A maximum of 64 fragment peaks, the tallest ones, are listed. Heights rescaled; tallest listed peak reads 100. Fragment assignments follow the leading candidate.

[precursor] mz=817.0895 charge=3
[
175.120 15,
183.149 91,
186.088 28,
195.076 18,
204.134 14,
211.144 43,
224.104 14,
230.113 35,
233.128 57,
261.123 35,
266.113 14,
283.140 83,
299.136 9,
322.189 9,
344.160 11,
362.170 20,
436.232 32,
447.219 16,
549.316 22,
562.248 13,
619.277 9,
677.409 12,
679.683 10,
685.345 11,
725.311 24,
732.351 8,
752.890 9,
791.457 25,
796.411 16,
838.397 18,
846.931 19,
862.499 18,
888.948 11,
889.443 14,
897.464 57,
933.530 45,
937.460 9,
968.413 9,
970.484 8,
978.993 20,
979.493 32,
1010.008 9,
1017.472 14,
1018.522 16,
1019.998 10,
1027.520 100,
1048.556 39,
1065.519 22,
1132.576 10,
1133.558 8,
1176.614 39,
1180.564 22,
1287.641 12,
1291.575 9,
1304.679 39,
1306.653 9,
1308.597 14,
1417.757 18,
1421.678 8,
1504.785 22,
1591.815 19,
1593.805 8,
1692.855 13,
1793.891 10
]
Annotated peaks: 175.120 (y1 +R); 322.189 (y2 +F); 436.232 (y3 +N); 549.316 (y4 +I); 677.409 (y5 +K); 791.457 (y6 +N); 862.499 (y7 +A); 933.530 (y8 +A); 1048.556 (y9 +D); 1176.614 (y10 +Q); 1304.679 (y11 +Q); 1417.757 (y12 +L); 1504.785 (y13 +S); 752.890 (y13++); 1591.815 (y14 +S); 796.411 (y14++); 1692.855 (y15 +T); 846.931 (y15++); 897.464 (y16++ +T); 978.993 (y17++ +Y); 1027.520 (y18++ +P); 1132.576 (y20++ +PL); 186.088 (b2 +NA); 283.140 (b3 +P); 1287.641 (y11-NH3); 888.948 (y16-NH3++); 970.484 (y17-NH3++); 1018.522 (y18-H2O++); 266.113 (b3-NH3); 183.149 (int PL-CO); 211.144 (int PL); 233.128 (int PY-CO); 261.123 (int PY); 344.160 (int PYT-H2O); 362.170 (int PYT); 889.443 (y16-NH3++ isotope); 979.493 (y17++ isotope)
Best hit: NAPLPYTTSSLQQDAANKINFR
Posterior probability: 99%
Not ruled out: n/a
Modified residues: none
Theoretical neutral mass: 2448.2397 Da
Matched intensity: 75%
Cleavages seen: 20 of 21
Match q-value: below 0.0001
Neutral mass: 2448.247 Da

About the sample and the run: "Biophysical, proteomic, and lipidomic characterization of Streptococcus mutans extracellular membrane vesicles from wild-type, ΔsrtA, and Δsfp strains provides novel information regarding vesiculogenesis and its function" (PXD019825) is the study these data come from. The sample comes from Streptococcus mutans serotype C. The sample: material: cytoplasmic membrane; medium: Terleckyj defined medium; genotype: srtA deletion. Proteins were cut into peptides with trypsin. The experiment used Q Exactive HF as its mass spectrometer.